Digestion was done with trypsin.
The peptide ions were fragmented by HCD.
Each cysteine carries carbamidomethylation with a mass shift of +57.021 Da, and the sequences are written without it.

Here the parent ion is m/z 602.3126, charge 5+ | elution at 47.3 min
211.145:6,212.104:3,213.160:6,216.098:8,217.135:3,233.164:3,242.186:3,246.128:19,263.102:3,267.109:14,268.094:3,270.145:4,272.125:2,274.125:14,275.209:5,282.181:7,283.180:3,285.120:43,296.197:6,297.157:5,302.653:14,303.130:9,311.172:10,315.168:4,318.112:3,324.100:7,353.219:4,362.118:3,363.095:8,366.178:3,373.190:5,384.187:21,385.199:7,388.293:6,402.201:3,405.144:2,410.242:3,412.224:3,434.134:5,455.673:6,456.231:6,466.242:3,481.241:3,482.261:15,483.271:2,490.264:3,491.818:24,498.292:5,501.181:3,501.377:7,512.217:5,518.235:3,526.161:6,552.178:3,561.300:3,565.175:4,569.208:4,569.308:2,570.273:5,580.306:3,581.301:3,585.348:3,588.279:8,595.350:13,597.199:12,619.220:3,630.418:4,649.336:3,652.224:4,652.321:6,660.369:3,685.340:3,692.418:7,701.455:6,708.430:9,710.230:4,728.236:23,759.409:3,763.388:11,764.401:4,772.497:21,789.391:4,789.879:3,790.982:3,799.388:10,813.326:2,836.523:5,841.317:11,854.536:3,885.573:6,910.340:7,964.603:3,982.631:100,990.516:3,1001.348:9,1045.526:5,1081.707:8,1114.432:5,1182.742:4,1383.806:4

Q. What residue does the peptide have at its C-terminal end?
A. Lysine, i.e. K.

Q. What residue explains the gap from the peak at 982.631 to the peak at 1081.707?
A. Observed 99.076, residue mass 99.068, matched to valine (V).

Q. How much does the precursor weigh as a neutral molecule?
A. 3006.527 Da, obtained as 5 × (m/z − 1.00728).

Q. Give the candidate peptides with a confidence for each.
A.
1) YCSDAMICIVTNPVNSTVPIAAEILKK: near certain

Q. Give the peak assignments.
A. {"982.631": "y(9)", "285.120": "internal NST-H2O", "491.818": "y(9)^2+", "728.236": "b(6)", "772.497": "y(7)", "482.261": "internal PIAAE", "597.199": "b(5)", "841.317": "b(7)", "311.172": "internal NPV", "303.130": "internal NST", "1001.348": "b(8)", "1081.707": "y(10)", "363.095": "internal CSD", "501.377": "y(4)", "692.418": "y(13)^2+", "282.181": "internal PIA", "324.100": "b(2)", "526.161": "b(4)", "885.573": "y(8)", "388.293": "y(3)", "701.455": "y(6)", "434.134": "internal CSDA", "373.190": "internal CIV", "297.157": "internal VTN-H2O", "275.209": "y(2)", "1114.432": "b(9)", "1182.742": "y(11)", "315.168": "internal VTN", "710.230": "b(6)-H2O", "630.418": "y(5)", "1383.806": "y(13)", "353.219": "internal PIAA", "402.201": "internal VNST", "318.112": "internal DAM", "964.603": "y(9)-H2O", "272.125": "internal AAE", "405.144": "internal SDAM", "813.326": "a(7)"}